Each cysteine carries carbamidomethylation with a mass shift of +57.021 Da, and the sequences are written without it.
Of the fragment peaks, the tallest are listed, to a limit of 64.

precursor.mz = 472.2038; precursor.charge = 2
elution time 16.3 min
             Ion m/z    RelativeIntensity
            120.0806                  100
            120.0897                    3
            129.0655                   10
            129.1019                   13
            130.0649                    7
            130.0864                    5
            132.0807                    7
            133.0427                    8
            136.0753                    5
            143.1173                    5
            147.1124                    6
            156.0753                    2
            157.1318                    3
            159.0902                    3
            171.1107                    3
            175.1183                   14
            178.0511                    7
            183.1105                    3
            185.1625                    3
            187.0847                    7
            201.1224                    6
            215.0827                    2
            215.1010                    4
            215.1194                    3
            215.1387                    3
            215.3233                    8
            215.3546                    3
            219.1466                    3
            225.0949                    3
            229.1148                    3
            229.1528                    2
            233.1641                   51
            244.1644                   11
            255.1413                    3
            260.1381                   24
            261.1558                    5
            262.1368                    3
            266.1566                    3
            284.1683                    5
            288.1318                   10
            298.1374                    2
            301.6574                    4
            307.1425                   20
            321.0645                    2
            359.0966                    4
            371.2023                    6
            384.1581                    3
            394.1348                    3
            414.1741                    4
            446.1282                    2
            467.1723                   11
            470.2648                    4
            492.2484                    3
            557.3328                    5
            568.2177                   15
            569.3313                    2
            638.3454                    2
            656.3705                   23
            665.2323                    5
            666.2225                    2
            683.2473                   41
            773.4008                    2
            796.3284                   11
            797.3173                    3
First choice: FLDTCCK
Match probability: 99%
Close rivals: none
Formula: C39H62N10O13S2 | Calculated mass: 942.3939 Da | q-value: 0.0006 | Protein: Albumin (Alb, P07724) | Neutral mass: 942.393 Da | Peptide ends: one end was not made by the enzyme | Residues the ladder does not order: none
Fragment assignments: 120.0806 imm F, 233.1641 a2, 683.2473 y5, 307.1425 y2, 568.2177 y4, 129.1019 y1-H2O, 796.3284 y6, 467.1723 y3, 133.0427 imm C(cam), 147.1124 y1, 665.2323 y5-H2O, 261.1558 b2, 130.0864 y1-NH3, 321.0645 int(CC), 666.2225 y5-NH3

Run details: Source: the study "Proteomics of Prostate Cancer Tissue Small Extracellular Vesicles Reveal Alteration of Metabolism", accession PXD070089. Origin (species): Mus musculus. Sample details: material: prostate tissue small extracellular vesicles; extract: ultracentrifugation with iodixanol density cushion. Enzyme: trypsin. Mass spectrometer Q Exactive HF, fragmentation HCD.